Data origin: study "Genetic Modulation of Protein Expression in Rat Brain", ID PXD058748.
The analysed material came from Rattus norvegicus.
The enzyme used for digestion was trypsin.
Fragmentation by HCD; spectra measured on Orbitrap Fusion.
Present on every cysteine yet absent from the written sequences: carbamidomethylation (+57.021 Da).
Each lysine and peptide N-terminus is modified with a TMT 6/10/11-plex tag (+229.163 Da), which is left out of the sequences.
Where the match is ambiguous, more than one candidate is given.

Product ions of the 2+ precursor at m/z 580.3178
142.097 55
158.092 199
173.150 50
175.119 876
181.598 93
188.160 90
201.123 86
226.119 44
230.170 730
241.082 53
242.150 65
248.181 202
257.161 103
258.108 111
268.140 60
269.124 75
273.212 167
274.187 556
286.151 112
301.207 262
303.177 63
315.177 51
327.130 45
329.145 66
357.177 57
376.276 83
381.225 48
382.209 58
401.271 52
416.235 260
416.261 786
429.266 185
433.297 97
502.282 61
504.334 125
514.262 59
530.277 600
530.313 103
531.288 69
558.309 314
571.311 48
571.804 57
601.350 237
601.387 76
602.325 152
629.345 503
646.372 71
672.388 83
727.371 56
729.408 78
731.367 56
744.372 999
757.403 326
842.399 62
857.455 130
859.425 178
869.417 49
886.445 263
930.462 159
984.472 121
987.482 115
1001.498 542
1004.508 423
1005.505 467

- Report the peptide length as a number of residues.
  8 residues in total.

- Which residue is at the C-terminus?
  Arginine, i.e. R.

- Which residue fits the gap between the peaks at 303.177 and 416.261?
  Here the gap is 113.084, a match for leucine or isoleucine (L/I) with its residue mass of 113.084.

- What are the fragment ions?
  158.092  y1-NH3
175.119  y1
230.170  cleaved tag
242.150  LQ internal
258.108  QE internal
273.212  a1
286.151  y2-NH3
301.207  b1
303.177  y2
329.145  QEA internal
357.177  DLQ internal
401.271  a2
416.261  y3
429.266  b2
514.262  y4-NH3
530.313  a3
531.288  y4
558.309  b3
571.311  precursor-H2O(2+)
571.804  precursor-NH3(2+)
601.350  a4
602.325  y5
629.345  b4
731.367  y6
744.372  b5
842.399  y7-NH3
857.455  b6
859.425  y7

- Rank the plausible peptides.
  AQEADLQR
Conf.: 0.99
Next best: n/a

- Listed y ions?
  y1, y2, y3, y4, y5, y6 and y7.

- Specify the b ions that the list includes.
  b1, b2, b3, b4, b5 and b6.

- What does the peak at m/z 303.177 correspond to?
  The signal at m/z 303.177 is annotated y2: the last 2 residues (QR), charge 1+.

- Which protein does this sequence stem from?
  Zinc finger CCCH-type with G patch domain-containing protein (Zgpat, Q5PPF5), residues 486 to 493.